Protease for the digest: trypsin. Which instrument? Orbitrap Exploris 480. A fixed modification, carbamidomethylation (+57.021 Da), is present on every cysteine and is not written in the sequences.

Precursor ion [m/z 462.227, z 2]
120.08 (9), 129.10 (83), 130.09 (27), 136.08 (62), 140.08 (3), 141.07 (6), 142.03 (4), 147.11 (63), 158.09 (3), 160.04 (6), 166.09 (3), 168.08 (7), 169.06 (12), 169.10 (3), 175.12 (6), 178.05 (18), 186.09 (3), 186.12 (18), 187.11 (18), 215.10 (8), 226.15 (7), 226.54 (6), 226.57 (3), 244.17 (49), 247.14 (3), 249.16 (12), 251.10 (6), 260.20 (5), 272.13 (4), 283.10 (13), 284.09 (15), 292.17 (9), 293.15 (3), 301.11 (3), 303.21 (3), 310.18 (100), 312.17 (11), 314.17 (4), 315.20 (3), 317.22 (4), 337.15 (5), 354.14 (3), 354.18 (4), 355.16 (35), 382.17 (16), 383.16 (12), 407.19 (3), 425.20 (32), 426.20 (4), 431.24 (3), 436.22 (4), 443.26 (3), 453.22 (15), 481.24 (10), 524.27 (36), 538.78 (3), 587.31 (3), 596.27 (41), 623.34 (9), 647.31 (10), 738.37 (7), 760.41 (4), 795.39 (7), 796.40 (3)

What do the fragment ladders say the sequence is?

Precursor m/z 462.227, charge 2+, neutral mass 922.439 Da.

Take water plus a proton (19.018) as the start and read the y series from the C-terminus:
y1 147.11: +128.09 = K
y2 310.18: +163.07 = Y
y3 425.20: +115.02 = D
y4 524.27: +99.07 = V
y5 623.34: +99.07 = V
y6 738.37: +115.03 = D
y7 795.39: +57.02 = G
Step from the last y ion to MH+: 128.06 = Q

b series, read from the N-terminus, starting from a proton (1.007):
b2 186.09: +185.08 = a gap, perhaps A + N, or G + Q
b3 301.11: +115.02 = D

We match the spectrum to QGDVVDYK, calculated mass 922.440 Da.

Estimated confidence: almost certain
Peak annotations: {"y1-H2O+": 129.10, "y1-NH3+": 130.09, "imm. Y": 136.08, "y1+": 147.11, "a2+": 158.09, "b2-H2O+": 168.08, "b2-NH3+": 169.06, "b2+": 186.09, "DV-CO internal": 187.11, "DV internal": 215.10, "GDV internal": 272.13, "b3-H2O+": 283.10, "b3-NH3+": 284.09, "y2-H2O+": 292.17, "y2-NH3+": 293.15, "b3+": 301.11, "y2+": 310.18, "DVV internal": 314.17, "b4-H2O+": 382.17, "b4-NH3+": 383.16, "y3-H2O+": 407.19, "y3+": 425.20, "parent-H2O++": 453.22, "b5-H2O+": 481.24, "y4+": 524.27, "b6-H2O+": 596.27, "y5+": 623.34, "y6+": 738.37, "y7+": 795.39}